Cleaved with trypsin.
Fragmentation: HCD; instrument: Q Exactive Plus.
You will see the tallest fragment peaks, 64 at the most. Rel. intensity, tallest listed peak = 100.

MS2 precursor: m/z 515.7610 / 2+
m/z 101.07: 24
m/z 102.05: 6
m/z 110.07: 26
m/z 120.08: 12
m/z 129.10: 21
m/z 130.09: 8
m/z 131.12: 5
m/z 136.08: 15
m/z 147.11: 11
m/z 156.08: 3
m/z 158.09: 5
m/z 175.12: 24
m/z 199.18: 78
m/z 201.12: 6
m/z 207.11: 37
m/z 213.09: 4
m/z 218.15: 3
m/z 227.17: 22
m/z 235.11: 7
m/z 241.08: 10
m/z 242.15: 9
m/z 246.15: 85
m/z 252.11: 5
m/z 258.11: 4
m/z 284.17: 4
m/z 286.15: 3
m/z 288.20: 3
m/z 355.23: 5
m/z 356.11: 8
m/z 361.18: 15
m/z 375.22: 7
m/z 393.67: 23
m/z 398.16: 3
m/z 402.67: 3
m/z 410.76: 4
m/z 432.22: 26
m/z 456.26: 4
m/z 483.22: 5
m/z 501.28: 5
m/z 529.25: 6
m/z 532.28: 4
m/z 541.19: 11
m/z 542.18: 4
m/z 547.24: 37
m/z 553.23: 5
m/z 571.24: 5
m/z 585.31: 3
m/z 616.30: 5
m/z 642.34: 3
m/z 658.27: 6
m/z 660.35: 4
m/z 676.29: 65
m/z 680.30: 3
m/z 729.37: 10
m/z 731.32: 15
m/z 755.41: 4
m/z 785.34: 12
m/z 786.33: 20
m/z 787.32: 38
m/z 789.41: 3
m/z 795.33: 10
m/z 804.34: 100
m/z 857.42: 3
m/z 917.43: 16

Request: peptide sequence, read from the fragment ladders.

The precursor has m/z 515.7610 and charge 2+, which gives a neutral mass of 1029.507 Da.

y series read C-terminus first; origin at water plus a proton (19.018):
y1 175.12: +156.10 = R
y2 246.15: +71.03 = A
y3 361.18: +115.03 = D
y4 432.22: +71.04 = A
y5 547.24: +115.02 = D
y6 676.29: +129.05 = E
y7 804.34: +128.05 = Q
y8 917.43: +113.09 = L/I
Going from the last y ion to the whole peptide (MH+): 113.08 = L/I

b series from the N-terminal end, starting value H+ (1.007):
b2 227.17: +226.16 = possibly L/I + L/I
b3 355.23: +128.06 = Q

The matched peptide reads LLQEDADAR and has a calculated mass of 1029.509 Da. The steps do not tell L from I, so the letters chosen there are not shown by the ladders.

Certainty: very high
What each peak is:
| m/z | ion |
|---|---|
| 175.12 | y1 |
| 246.15 | y2 |
| 361.18 | y3 |
| 432.22 | y4 |
| 547.24 | y5 |
| 676.29 | y6 |
| 804.34 | y7 |
| 402.67 | y7²⁺ |
| 917.43 | y8 |
| 227.17 | b2 |
| 355.23 | b3 |
| 158.09 | y1-NH3 |
| 658.27 | y6-H2O |
| 786.33 | y7-H2O |
| 787.32 | y7-NH3 |
| 393.67 | y7-H2O²⁺ |
| 199.18 | a2 |
| 242.15 | internal LQ |
| 258.11 | internal QE |
| 101.07 | Imm-Q |
| 102.05 | Imm-E |